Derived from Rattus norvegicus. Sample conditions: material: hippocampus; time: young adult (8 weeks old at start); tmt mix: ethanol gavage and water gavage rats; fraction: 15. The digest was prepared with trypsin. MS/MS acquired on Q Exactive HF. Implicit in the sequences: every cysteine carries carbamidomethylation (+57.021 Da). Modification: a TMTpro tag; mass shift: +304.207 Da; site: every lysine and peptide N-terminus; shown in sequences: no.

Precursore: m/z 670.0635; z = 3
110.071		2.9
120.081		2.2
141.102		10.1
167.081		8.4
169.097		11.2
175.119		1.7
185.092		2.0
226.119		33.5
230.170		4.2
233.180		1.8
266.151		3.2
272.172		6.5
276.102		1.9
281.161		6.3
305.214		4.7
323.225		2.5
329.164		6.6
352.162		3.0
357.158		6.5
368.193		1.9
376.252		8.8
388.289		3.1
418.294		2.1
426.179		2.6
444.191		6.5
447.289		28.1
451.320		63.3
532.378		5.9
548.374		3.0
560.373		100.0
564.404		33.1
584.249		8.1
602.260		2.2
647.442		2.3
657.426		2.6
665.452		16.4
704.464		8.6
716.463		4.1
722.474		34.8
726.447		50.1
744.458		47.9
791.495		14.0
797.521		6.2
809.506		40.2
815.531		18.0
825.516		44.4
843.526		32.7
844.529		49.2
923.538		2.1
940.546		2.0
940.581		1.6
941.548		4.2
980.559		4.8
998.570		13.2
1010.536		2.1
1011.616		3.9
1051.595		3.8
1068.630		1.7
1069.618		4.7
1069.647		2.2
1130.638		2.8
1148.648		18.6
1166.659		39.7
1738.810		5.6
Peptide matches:
  AALPSVPAGMSGTLK (confident, 99%)
Monoisotopic mass: 2007.1684 Da; Precursor mass error: +0.1 ppm; Bond coverage: 14 of 14; Order taken from the database: none
Identified fragments:
110.071		2.9 = unassigned
120.081		2.2 = unassigned
141.102		10.1 = internal PA-CO
167.081		8.4 = internal PS-H2O
169.097		11.2 = internal PA
175.119		1.7 = unassigned
185.092		2.0 = internal PS
226.119		33.5 = internal PAG
230.170		4.2 = unassigned
233.180		1.8 = unassigned
266.151		3.2 = unassigned
272.172		6.5 = unassigned
276.102		1.9 = internal GMS
281.161		6.3 = unassigned
305.214		4.7 = tag ion
323.225		2.5 = unassigned
329.164		6.6 = unassigned
352.162		3.0 = unassigned
357.158		6.5 = internal PAGM
368.193		1.9 = unassigned
376.252		8.8 = b1
388.289		3.1 = unassigned
418.294		2.1 = unassigned
426.179		2.6 = unassigned
444.191		6.5 = internal PAGMS
447.289		28.1 = b2
451.320		63.3 = y1
532.378		5.9 = a3
548.374		3.0 = unassigned
560.373		100.0 = b3
564.404		33.1 = y2
584.249		8.1 = unassigned
602.260		2.2 = unassigned
647.442		2.3 = y3-H2O
657.426		2.6 = b4
665.452		16.4 = y3
704.464		8.6 = y4-H2O
716.463		4.1 = a5
722.474		34.8 = y4
726.447		50.1 = b5-H2O
744.458		47.9 = b5
791.495		14.0 = y5-H2O
797.521		6.2 = unassigned
809.506		40.2 = y5
815.531		18.0 = a6
825.516		44.4 = b6-H2O
843.526		32.7 = b6
844.529		49.2 = unassigned
923.538		2.1 = unassigned
940.546		2.0 = y6
940.581		1.6 = b7
941.548		4.2 = unassigned
980.559		4.8 = unassigned
998.570		13.2 = unassigned
1010.536		2.1 = unassigned
1011.616		3.9 = b8
1051.595		3.8 = unassigned
1068.630		1.7 = b9
1069.618		4.7 = unassigned
1069.647		2.2 = unassigned
1130.638		2.8 = unassigned
1148.648		18.6 = unassigned
1166.659		39.7 = unassigned
1738.810		5.6 = unassigned